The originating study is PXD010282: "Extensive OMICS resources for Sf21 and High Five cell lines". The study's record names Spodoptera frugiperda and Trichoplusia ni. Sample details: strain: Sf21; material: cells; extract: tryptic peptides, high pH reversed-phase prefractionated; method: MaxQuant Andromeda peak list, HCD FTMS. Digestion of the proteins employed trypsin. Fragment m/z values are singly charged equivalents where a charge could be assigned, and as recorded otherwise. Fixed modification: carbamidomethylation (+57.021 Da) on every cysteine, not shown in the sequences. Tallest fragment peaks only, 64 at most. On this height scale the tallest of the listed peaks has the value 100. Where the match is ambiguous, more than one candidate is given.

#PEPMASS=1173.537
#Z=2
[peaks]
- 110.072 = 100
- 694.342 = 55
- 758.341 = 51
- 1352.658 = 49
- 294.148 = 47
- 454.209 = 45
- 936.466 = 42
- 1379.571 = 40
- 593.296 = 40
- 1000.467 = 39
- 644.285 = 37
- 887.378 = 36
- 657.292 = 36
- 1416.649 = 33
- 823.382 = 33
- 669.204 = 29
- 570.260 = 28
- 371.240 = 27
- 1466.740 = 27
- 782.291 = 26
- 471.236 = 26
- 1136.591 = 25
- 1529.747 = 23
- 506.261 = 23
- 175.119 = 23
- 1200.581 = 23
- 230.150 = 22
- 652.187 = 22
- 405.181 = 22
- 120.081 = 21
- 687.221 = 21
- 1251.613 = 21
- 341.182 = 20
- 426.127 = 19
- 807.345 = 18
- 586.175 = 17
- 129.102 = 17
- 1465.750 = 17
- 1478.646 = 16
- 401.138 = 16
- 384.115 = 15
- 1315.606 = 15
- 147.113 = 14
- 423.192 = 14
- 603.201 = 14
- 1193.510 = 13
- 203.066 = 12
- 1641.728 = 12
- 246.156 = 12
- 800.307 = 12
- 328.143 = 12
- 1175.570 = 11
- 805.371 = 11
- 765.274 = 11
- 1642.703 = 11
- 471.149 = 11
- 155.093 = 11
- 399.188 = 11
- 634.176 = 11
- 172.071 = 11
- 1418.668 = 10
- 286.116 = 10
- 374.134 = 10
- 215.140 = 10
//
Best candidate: SDNGNDTLLTDSILETSFEM[Oxidation]K, probability 99%
Modifications: oxidation on M20
Chemical formula: C97H156N24O41S
Explained intensity: 56%
Backbone bonds with an ion: 15 of 20
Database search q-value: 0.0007
Measured neutral mass: 2345.059 Da
Stretches of unproven order: S1-D2, N3-G4, N5-D6, T7-L8, S12-I13
Peak identities: 120.081 imm. F, 129.102 y(1)-H2O, 147.113 y(1), 203.066 b(2), 230.150 y(2)-CH4SO, 286.116 internal NGN, 294.148 y(2), 374.134 b(4), 405.181 y(3)-H2O, 423.192 y(3), 471.149 b(5)-NH3, 506.261 y(4)-CH4SO, 570.260 y(4), 586.175 b(6)-NH3, 593.296 y(5)-CH4SO, 603.201 b(6), 657.292 y(5), 687.221 b(7)-NH3, 694.342 y(6)-CH4SO, 758.341 y(6), 800.307 b(8)-NH3, 823.382 y(7)-CH4SO, 887.378 y(7), 936.466 y(8)-CH4SO, 1000.467 y(8), 1136.591 y(10)-CH4SO, 1200.581 y(10), 1251.613 y(11)-CH4SO, 1315.606 y(11), 1352.658 y(12)-CH4SO, 1416.649 y(12), 1465.750 y(13)-CH4SO, 1529.747 y(13)